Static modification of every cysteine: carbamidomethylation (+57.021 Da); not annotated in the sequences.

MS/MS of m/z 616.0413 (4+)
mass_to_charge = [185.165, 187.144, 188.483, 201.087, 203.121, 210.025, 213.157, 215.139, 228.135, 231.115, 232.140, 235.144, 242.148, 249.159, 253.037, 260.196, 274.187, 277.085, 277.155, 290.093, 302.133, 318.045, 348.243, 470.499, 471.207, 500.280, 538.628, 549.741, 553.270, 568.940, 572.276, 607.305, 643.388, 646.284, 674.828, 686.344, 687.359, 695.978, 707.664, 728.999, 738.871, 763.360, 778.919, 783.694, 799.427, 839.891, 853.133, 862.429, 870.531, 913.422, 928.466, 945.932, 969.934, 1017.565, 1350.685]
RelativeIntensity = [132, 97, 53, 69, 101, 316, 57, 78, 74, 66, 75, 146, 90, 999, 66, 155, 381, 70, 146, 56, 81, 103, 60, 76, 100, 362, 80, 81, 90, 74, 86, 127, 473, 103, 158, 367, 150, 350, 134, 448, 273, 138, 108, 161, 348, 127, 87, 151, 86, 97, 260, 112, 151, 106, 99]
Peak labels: 274.19 [y2+], 500.28 [y4+], 686.34 [y6+], 799.43 [y7+], 928.47 [y8+], 674.83 [y12++], 738.87 [y13++], 839.89 [y15++], 913.42 [y16++], 695.98 [y18+++], 729.00 [y19+++], 277.16 [b2+], 249.16 [a2+], 203.12 [internal VM-CO], 231.12 [internal VM], 277.09 [internal EM(+15.99)]
Candidate sequences:
1. LYVMEM(+15.99)SDKPGEHELGEPEVR | toss-up, 55%
2. LYVM(+15.99)EMSDKPGEHELGEPEVR | toss-up, 40%
The doubt is over which residue is modified.
Neutral mass: 2460.136 Da

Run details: In terms of species, the sample is from Homo sapiens. Conditions of this sample: material: exosomes (extracellular vesicles) from AML blasts; clinical group: acute myeloid leukemia; method: LC-MS/MS, Q Exactive. Proteins were proteolysed with trypsin. The experiment used HCD for fragmentation.